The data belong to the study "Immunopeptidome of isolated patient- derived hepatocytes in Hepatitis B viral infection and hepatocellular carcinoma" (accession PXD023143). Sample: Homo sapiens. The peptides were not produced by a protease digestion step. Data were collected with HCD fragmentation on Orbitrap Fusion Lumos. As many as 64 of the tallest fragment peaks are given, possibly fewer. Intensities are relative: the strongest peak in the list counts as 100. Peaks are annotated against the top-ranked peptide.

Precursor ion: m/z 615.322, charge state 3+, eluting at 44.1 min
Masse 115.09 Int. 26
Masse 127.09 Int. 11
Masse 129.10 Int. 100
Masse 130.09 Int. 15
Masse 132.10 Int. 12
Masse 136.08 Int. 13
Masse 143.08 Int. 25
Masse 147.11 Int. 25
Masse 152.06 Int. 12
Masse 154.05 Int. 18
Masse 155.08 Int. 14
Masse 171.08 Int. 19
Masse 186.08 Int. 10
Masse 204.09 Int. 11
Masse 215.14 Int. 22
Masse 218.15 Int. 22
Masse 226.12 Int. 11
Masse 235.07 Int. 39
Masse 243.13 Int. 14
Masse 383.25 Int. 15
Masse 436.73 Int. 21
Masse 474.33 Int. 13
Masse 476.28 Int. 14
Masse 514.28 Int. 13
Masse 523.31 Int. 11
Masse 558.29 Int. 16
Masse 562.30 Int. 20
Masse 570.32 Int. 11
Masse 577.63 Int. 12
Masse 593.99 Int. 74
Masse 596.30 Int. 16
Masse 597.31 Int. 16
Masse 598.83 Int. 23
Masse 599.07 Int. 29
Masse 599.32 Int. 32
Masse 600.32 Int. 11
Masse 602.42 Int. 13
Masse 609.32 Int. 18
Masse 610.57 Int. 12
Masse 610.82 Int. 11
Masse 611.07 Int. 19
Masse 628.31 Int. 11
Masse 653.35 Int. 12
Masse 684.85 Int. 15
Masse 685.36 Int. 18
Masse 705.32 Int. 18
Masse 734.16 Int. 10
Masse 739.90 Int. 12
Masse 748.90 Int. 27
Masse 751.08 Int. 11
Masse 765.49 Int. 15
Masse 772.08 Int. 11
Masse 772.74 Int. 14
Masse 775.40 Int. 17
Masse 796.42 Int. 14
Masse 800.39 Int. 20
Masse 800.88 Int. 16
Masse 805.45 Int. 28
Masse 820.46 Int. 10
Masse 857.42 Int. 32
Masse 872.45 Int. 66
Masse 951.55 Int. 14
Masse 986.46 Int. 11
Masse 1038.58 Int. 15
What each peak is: 132.10 [y1 +L] | 474.33 [y4 +KTL] | 602.42 [y5 +K] | 765.49 [y6 +Y] | 383.25 [y6^2] | 951.55 [y8 +GE] | 476.28 [y8^2] | 1038.58 [y9 +S] | 570.32 [y10^2 +T] | 684.85 [y12^2 +ND] | 748.90 [y13^2 +K] | 805.45 [y14^2 +I] | 235.07 [b2 +SM[+15.9949]] | 705.32 [b6] | 800.39 [b14^2] | 739.90 [y13-H2O^2] | 171.08 [b2-CH4SO] | 593.99 [p-CH4SO^3] | 609.32 [p-H2O^3] | 136.08 [imm(Y)] | 685.36 [y12^2 13C]
Peptide: SM[+15.9949]IKNDTSGEYKKTLL - 0.99
PTMs: oxidation on M2
Calculated monoisotopic mass: 1842.9397 Da
Bonds covered: 11 of 15
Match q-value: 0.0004
Organism: Homo sapiens